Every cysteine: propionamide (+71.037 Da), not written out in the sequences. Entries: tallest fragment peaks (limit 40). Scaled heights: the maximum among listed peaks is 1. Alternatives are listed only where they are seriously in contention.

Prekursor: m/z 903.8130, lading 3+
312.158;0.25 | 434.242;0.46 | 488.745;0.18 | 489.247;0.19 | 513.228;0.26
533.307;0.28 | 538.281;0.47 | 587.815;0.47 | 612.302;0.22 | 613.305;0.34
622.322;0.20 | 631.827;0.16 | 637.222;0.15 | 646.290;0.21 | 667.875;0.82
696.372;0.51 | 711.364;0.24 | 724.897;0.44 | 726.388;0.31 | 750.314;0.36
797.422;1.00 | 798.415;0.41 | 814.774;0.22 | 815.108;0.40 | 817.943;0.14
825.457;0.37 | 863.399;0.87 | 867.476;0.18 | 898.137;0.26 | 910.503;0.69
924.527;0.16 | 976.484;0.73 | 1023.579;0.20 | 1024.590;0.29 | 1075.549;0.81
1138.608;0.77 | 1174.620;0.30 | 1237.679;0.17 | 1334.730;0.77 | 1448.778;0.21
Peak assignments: y3 +TWK at 434.242, y4 +V at 533.307, y5 +Y at 696.372, y6 +T at 797.422, y7 +L at 910.503, y8 +I at 1023.579, y9 +D at 1138.608, y10 +V at 1237.679, y11 +P at 1334.730, y11++ at 667.875, y12 +N at 1448.778, y12++ at 724.897, y14++ +VS at 817.943, y15++ +V at 867.476, b5 at 637.222, b6 +I at 750.314, b7 +I at 863.399, b8 +I at 976.484, b9 +V at 1075.549, b10 +V at 1174.620, parent-NH3+++ at 898.137, int. PVD at 312.158, int. PDCII at 613.305, int. PDCIII at 726.388
Assignment: YSPDCIIIVVSNPVDILTYVTWK (prob. 0.99)
Modified residues: only the fixed ones
Formula: C127H197N27O36S
Calculated mass: 2708.4135 Da
Precursor error: +1.3 ppm
Bonds covered: 16 of 22
Organism: Homo sapiens
Neutral mass: 2708.417 Da

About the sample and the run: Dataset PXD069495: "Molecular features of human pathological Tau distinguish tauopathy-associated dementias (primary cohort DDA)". The sample was taken from Homo sapiens. Peptides were generated by digestion with trypsin. Instrument of acquisition: timsTOF Pro.